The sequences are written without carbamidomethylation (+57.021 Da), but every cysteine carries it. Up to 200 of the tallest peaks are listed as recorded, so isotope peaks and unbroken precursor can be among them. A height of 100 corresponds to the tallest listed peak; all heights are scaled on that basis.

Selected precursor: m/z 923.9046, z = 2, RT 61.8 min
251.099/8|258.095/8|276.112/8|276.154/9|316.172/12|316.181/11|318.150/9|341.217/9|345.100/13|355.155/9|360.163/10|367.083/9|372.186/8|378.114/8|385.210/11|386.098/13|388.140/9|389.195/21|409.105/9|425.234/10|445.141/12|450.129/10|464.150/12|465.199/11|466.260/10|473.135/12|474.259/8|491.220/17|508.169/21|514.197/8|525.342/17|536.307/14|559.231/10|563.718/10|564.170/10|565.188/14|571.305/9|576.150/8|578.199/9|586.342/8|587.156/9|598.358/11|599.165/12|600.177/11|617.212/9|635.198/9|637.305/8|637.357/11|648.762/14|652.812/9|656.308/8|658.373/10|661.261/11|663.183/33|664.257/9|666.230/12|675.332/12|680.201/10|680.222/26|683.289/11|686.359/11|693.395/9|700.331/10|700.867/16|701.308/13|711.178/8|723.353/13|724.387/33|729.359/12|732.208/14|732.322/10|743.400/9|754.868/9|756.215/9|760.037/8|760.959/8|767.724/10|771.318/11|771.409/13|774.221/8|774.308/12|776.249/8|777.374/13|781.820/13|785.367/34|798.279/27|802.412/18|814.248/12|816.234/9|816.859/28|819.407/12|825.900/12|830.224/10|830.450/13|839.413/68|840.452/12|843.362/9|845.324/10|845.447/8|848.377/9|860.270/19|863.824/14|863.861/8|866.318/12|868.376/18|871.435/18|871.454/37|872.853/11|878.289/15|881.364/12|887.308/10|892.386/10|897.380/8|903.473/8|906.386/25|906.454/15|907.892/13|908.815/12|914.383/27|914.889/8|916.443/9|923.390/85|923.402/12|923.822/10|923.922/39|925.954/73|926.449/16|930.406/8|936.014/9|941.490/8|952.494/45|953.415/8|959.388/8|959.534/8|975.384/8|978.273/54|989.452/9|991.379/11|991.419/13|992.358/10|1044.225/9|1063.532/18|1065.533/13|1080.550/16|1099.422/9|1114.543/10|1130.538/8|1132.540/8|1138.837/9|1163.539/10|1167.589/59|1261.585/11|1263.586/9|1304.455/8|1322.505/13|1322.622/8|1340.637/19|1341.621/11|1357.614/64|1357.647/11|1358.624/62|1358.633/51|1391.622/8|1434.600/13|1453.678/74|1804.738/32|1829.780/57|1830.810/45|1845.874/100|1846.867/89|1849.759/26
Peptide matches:
  DYDNGDSQLDSTEFLK, 99%
Molecular formula: C78H115N19O33; Monoisotopic mass: 1845.7905 Da; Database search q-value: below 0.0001; Measured neutral mass: 1845.795 Da
Fragment matches: 251.099 a(2), 465.199 int(STEF), 508.169 b(4), 536.307 y(4), 565.188 b(5), 637.357 y(5), 663.183 b(6)-NH3, 724.387 y(6), 839.413 y(7), 952.494 y(8), 1063.532 y(9)-NH3, 1080.550 y(9), 1167.589 y(10), 1453.678 y(13)

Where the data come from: Digestion enzyme: trypsin. Spectra from timsTOF Pro.